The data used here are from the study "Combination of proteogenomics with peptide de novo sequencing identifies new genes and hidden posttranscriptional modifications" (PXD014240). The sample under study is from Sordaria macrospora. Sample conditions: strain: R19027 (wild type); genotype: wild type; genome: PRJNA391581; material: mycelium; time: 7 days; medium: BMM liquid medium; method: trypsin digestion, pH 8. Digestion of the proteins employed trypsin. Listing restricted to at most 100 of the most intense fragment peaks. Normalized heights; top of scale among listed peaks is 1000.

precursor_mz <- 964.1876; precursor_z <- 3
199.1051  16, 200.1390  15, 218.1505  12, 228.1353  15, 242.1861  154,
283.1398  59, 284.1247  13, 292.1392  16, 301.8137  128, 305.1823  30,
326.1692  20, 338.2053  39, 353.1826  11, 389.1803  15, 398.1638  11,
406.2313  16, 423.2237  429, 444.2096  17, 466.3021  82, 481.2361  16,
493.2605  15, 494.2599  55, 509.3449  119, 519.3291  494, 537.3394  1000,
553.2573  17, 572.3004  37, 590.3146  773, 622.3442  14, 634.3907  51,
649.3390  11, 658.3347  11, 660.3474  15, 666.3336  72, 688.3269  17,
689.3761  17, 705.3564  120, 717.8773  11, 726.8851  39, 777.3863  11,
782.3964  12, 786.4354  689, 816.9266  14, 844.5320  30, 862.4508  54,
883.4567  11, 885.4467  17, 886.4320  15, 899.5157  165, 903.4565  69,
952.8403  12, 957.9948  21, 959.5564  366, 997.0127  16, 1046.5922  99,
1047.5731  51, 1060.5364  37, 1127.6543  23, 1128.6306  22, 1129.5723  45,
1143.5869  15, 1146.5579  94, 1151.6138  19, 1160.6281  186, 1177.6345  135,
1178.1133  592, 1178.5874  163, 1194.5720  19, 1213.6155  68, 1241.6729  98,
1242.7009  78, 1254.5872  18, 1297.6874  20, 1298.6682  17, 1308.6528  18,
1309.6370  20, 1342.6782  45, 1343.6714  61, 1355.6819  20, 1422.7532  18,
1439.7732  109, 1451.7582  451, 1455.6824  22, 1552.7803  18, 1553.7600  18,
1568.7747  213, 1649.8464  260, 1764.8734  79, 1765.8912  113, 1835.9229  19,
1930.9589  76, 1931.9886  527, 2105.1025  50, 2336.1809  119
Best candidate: (pyro)-QILKAPPLDPANPTPGHNFLPVPSTSAK
Match confidence: firm, 99%
Modified residues: cyclisation to pyroglutamate on the N-terminus | Molecular formula: C133H208N34O38 | Error: +0.7 ppm | Matched intensity: 72% | Cleavages seen: 20 of 27 | Organism: Sordaria macrospora | Neutral mass: 2889.541 Da | Residues whose order the peaks leave open: Q1-L3, P7-L8, P10-A11, P13-T14, P15-G16, A27-K28
Fragment annotation: 199.1051 [int. PT] | 200.1390 [y2-H2O] | 218.1505 [y2] | 242.1861 [int. LK] | 283.1398 [int. PAN] | 284.1247 [int. DPA] | 292.1392 [int. PGH] | 305.1823 [y3] | 326.1692 [int. PLD] | 338.2053 [b3] | 353.1826 [int. PTPG] | 398.1638 [int. DPAN] | 406.2313 [y4] | 423.2237 [int. PPLD] | 444.2096 [int. PSTSA] | 466.3021 [b4] | 481.2361 [int. PANPT] | 493.2605 [y5] | 494.2599 [int. PLDPA] | 509.3449 [a5] | 519.3291 [b5-H2O] | 537.3394 [b5] | 572.3004 [y6-H2O] | 590.3146 [y6] | 634.3907 [b6] | 649.3390 [y12^2+] | 666.3336 [int. PGHNFL] | 689.3761 [y7] | 717.8773 [y14-NH3^2+] | 786.4354 [y8] | 816.9266 [y16-NH3^2+] | 844.5320 [b8] | 899.5157 [y9] | 957.9948 [y19-NH3^2+] | 959.5564 [b9] | 1046.5922 [y10] | 1127.6543 [b11] | 1143.5869 [y11-NH3] | 1160.6281 [y11] | 1241.6729 [b12] | 1297.6874 [y12] | 1422.7532 [b14-NH3] | 1439.7732 [b14] | 1451.7582 [y14] | 1649.8464 [y16] | 1931.9886 [y19] | 2105.1025 [b20] | 2336.1809 [y23-H2O]